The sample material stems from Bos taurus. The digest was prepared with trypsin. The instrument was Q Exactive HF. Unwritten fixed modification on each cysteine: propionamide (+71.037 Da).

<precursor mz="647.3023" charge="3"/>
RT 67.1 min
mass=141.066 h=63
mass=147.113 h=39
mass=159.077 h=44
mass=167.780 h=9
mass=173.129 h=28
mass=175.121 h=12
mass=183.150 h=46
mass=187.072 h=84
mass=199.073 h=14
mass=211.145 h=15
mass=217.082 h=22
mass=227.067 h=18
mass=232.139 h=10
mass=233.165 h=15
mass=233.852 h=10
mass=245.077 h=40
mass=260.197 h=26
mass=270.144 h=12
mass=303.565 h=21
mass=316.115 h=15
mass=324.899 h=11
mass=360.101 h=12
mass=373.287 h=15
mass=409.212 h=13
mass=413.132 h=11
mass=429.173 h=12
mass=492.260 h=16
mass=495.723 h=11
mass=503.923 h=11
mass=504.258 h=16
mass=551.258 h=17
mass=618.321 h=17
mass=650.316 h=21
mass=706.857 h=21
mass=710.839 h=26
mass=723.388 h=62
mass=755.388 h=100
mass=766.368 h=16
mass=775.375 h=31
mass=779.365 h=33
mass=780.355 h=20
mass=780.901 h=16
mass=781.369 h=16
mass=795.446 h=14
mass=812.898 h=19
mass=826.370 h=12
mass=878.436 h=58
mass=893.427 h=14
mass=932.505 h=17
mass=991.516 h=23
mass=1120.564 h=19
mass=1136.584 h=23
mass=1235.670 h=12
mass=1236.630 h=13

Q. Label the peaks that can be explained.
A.
mz,ion
147.11,y1 +K
260.20,y2 +L
373.29,y3 +L
795.45,y6 +QM[Oxidation]F
932.51,y7 +H
1136.58,y9 +GF
650.32,y10²⁺ +M[Dioxidation]
706.86,y11²⁺ +I
755.39,y12²⁺ +P
812.90,y13²⁺ +D
187.07,b2 +AD
316.12,b3 +E
618.32,y10-CH4SO²⁺
723.39,y12-CH4SO²⁺
780.90,y13-CH4SO²⁺
413.13,b4-H2O
159.08,a2

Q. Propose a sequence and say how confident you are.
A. ADEDPIM[Dioxidation]GFHQM[Oxidation]FLLK 0.90

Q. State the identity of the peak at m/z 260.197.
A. The peak at m/z 260.197 is assigned to y2, which represents the last 2 residues (LK), charge 1+.

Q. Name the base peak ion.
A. m/z: 755.388 | Ion: y12²⁺ | Description: the last 12 residues (PIMGFHQMFLLK), charge 2+

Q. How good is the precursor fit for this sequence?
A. With a calculated m/z of 647.3025, the error comes to -0.3 ppm.

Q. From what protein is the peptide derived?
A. Nuclear transport factor 2 (NUTF2, Q32KP9), residues 91 to 106.